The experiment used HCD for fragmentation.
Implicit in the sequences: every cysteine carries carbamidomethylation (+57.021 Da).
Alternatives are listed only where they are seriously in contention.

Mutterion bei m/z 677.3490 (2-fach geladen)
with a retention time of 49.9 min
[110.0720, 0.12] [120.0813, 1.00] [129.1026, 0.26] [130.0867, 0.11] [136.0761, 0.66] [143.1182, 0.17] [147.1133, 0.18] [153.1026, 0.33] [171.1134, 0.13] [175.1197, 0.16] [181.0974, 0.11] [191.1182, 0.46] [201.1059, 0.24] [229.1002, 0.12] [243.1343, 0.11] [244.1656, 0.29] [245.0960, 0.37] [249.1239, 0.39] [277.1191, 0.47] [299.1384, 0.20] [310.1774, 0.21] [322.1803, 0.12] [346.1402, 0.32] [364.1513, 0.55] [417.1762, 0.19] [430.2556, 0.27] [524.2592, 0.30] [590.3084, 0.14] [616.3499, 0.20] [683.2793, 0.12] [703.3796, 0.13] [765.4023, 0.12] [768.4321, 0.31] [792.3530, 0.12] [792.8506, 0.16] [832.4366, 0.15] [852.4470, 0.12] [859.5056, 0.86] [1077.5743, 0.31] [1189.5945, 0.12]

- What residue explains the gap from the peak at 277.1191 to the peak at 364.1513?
  A residue mass of 87.0320, that of serine (S), matches the observed gap of 87.0322.

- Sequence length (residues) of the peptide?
  Its length is 11 residues.

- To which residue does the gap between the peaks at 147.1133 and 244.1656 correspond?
  The separation is 97.0523, consistent with proline (P) at residue mass 97.0528.

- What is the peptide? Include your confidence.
  FESMPYKLNPK
Certainty: 99%
Not ruled out: none found

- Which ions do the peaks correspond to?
  imm. F at 120.0813; y7 at 859.5056; imm. Y at 136.0761; b3 at 364.1513; b2 at 277.1191; a2 at 249.1239; b3-H2O at 346.1402; y9 at 1077.5743; y2 at 244.1656; y7²⁺ at 430.2556; y1-H2O at 129.1026; int. MP-CO at 201.1059; int. PYKLN at 616.3499; y1 at 147.1133; int. MP at 229.1002; y1-NH3 at 130.0867

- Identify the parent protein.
  Serine hydroxymethyltransferase, mitochondrial (SHMT2, P34897), residues 190 to 200.